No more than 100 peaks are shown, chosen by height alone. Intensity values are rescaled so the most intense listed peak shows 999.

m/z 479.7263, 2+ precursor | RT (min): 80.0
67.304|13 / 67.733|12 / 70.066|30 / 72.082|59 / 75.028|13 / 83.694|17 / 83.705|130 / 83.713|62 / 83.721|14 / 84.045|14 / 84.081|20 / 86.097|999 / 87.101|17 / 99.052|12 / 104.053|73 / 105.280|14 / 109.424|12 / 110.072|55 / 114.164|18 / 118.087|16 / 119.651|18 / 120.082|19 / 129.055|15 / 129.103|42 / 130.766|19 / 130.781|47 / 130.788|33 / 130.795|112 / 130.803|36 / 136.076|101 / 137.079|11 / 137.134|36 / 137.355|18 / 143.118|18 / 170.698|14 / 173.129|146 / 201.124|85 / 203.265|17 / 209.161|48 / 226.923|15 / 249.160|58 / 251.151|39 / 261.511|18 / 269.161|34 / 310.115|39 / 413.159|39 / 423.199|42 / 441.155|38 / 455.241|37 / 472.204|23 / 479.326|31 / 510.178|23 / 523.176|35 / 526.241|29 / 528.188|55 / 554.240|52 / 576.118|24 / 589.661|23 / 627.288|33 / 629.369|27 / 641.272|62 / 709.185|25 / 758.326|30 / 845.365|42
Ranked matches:
#1 ISMGDHLW 95%
Chemical formula: C43H63N11O12S
Monoisotopic mass: 957.4378 Da
Share of listed intensity explained: 52%
Bonds covered: 5 of 7
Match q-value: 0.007
Protein: Glutamine synthetase (GLUL, P15104)
Protein's organism: Homo sapiens
Measured neutral mass: 957.438 Da
Fragment ions: 455.24 y3+, 627.29 y5+, 758.33 y6+, 845.37 y7+, 201.12 b2+, 641.27 b6+, 173.13 a2+, 251.15 int(HL), 310.12 int(GDH), 423.20 int(GDHL), 441.16 int(MGDH), 86.10 immonium L/I, 104.05 immonium M, 110.07 immonium H, 87.10 immonium L/I 13C

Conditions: Source species: Homo sapiens. Recorded for this sample: material: leukemic blasts; clinical group: acute myeloid leukemia; extract: MHC class I peptides. Keep in mind that nobody digested this sample with a protease before measuring it. The mass spectrometer was Q Exactive HF.